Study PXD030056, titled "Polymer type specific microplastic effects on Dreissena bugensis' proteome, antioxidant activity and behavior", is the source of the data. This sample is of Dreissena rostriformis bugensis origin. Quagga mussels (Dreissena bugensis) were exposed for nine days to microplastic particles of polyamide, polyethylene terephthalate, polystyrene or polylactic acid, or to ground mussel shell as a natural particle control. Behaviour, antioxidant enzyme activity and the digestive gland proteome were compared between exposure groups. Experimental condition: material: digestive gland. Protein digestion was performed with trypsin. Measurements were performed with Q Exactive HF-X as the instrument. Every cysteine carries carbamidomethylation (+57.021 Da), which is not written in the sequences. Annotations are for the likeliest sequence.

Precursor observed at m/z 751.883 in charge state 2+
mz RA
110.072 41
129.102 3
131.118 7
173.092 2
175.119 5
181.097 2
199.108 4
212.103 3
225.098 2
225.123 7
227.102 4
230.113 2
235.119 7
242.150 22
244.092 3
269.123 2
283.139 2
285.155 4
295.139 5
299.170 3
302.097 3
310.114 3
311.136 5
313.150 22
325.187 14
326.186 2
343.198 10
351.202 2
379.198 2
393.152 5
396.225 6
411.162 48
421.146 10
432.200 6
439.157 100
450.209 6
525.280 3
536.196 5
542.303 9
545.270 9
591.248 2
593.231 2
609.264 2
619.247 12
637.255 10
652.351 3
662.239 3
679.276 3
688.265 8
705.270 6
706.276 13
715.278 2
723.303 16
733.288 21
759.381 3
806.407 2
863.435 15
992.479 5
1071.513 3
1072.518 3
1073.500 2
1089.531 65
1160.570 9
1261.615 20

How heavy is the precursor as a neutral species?
The neutral mass is 1501.751 Da, from (m/z − 1.00728) × 2.

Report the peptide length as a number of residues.
14 residues.

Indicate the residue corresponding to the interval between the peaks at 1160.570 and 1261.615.
Peak-to-peak difference 101.045; matches threonine (T), residue mass 101.048.

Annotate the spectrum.
175.119 is y1+ +R | 542.303 is y5+ | 806.407 is y7+ +TY | 863.435 is y8+ +G | 992.479 is y9+ +E | 1089.531 is y10+ +P | 545.270 is y10++ | 1160.570 is y11+ +A | 1261.615 is y12+ +T | 242.150 is b2+ +LQ | 343.198 is b3+ +T | 525.280 is y5-NH3+ | 1071.513 is y10-H2O+ | 225.123 is b2-NH3+ | 325.187 is b3-H2O+ | 396.225 is b4-H2O+ | 269.123 is internal PNG | 1072.518 is y10-H2O+ isotope

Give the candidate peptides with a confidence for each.
LQTAPEGTYPNGVR (99%)